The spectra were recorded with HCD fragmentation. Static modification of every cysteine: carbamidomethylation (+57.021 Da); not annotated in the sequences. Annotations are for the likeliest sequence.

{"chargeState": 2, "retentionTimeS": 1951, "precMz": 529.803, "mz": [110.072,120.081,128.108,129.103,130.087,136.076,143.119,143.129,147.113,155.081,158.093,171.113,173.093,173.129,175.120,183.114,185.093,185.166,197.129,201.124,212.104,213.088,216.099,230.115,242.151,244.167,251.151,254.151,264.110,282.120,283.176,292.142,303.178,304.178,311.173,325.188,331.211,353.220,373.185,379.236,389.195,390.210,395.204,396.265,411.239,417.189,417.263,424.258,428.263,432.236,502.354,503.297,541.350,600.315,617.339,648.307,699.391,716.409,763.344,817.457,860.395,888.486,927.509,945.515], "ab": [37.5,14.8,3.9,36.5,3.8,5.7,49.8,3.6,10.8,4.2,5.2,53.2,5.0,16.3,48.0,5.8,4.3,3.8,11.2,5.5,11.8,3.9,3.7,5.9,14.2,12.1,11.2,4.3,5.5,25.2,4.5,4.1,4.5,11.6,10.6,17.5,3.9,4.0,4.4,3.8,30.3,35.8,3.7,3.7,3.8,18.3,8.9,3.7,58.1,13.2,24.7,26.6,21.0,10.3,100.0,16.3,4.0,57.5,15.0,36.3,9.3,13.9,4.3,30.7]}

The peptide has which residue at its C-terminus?
R (arginine).

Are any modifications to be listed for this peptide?
No modification to report.

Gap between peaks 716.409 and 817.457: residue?
Peak-to-peak difference 101.048; matches threonine (T), residue mass 101.048.

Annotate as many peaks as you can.
175.120	y1
303.178	y2
390.210	y3
503.297	y4
617.339	y5
716.409	y6
817.457	y7
888.486	y8
945.515	y9
171.113	b2
242.151	b3
158.093	y1-NH3
373.185	y3-NH3
600.315	y5-NH3
927.509	y9-H2O
325.188	b4-H2O
424.258	b5-H2O
143.119	a2
155.081	internal AT-H2O
173.093	internal AT
173.129	internal TV-CO
183.114	internal TV-H2O
201.124	internal TV
212.104	internal GAT-H2O
216.099	internal SQ
230.115	internal GAT

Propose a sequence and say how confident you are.
LGATVNLSQR [0.99]

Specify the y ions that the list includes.
y1, y2, y3, y4, y5, y6, y7, y8 and y9.

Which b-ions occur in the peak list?
b2 and b3.

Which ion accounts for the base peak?
m/z 617.339 is due to y5, that is, the last 5 residues (NLSQR), charge 1+.

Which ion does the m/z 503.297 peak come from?
The ion y4 accounts for m/z 503.297: the last 4 residues (LSQR), charge 1+.